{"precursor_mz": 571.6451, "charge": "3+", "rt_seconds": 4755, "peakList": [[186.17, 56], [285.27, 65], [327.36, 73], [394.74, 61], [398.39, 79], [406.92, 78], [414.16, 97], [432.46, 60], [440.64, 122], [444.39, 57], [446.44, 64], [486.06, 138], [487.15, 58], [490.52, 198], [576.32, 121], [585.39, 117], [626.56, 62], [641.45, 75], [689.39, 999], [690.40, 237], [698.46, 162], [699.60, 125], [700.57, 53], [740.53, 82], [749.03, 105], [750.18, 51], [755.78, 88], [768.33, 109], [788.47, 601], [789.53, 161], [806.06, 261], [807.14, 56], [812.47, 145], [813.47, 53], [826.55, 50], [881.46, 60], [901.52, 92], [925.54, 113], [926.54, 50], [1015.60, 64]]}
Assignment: VK[Carbamidomethyl]GQDINLVLNEEGK (moderate)
Precursor neutral mass: 1711.913 Da
Peak assignments:
| m/z | ion |
|---|---|
| 186.17 | y2-H2O |
| 285.27 | b2 |
| 394.74 | y7^2 |
| 406.92 | b7^2 |
| 576.32 | y5 |
| 585.39 | b5 |
| 626.56 | b11^2 |
| 689.39 | y6 |
| 690.40 | y6 iso1 |
| 698.46 | b6 |
| 755.78 | b13^2 |
| 788.47 | y7 |
| 789.53 | y7 iso1 |
| 812.47 | b7 |
| 813.47 | b7 iso1 |
| 901.52 | y8 |
| 925.54 | b8 |
| 926.54 | b8 iso1 |
| 1015.60 | y9 |

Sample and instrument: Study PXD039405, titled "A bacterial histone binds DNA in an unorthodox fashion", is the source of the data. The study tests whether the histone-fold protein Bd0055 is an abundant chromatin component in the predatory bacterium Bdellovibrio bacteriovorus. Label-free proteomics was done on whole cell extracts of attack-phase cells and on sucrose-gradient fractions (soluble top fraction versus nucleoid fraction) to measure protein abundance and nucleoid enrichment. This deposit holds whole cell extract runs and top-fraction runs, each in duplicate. Experimental condition: organism: Bdellovibrio bacteriovorus; material: cells; extract: sucrose gradient top fraction (soluble cytosolic proteins); method: LTQ Orbitrap Velos, CID, 120 min stepped gradient. Peptides were generated by digestion with trypsin. Fragmented by CID. Low-resolution MS/MS; allow 0.5 m/z on fragment masses.